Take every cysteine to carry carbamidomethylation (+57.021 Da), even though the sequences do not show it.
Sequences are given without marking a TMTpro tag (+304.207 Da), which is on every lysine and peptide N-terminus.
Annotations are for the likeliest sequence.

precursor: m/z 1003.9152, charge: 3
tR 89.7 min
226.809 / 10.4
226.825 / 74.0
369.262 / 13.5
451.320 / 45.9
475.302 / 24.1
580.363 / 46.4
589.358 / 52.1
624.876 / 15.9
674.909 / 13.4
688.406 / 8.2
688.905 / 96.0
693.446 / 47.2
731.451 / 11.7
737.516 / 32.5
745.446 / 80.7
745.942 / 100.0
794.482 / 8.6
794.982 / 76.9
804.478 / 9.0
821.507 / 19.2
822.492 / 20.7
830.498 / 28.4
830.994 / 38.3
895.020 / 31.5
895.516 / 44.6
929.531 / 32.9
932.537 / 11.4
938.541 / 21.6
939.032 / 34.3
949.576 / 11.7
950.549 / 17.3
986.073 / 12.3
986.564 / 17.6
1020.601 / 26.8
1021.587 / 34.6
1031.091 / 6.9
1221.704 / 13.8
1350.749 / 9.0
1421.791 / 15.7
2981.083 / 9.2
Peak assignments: 451.320 is y1 | 580.363 is y2 | 693.446 is y3 | 821.507 is y4 | 950.549 is y5 | 1021.587 is y6 | 1221.704 is y8 | 1350.749 is y9 | 1421.791 is y10 | 737.516 is b1 | 369.262 is b1++ | 475.302 is b3++ | 589.358 is b5++ | 624.876 is b6++ | 688.905 is b7++ | 745.446 is b8++ | 794.982 is b9++ | 830.498 is b10++ | 895.020 is b11++ | 938.541 is b12++ | 804.478 is y4-NH3 | 932.537 is y5-H2O | 929.531 is b12-H2O++ | 986.073 is b13-H2O++ | 986.564 is b13-NH3++ | 745.942 is b8++ iso1 | 830.994 is b10++ iso1 | 895.516 is b11++ iso1
Call: KPDLDAQLVAESIAQ[+0.9840]QLEK 70% / KPDLDAQLVAESIAQQ[+0.9840]LEK 30%
The fragments leave the site open.
Organism: Bdellovibrio bacteriovorus
Observed mass: 3008.724 Da

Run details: Digestion: trypsin. Source instrument: Orbitrap Fusion Lumos.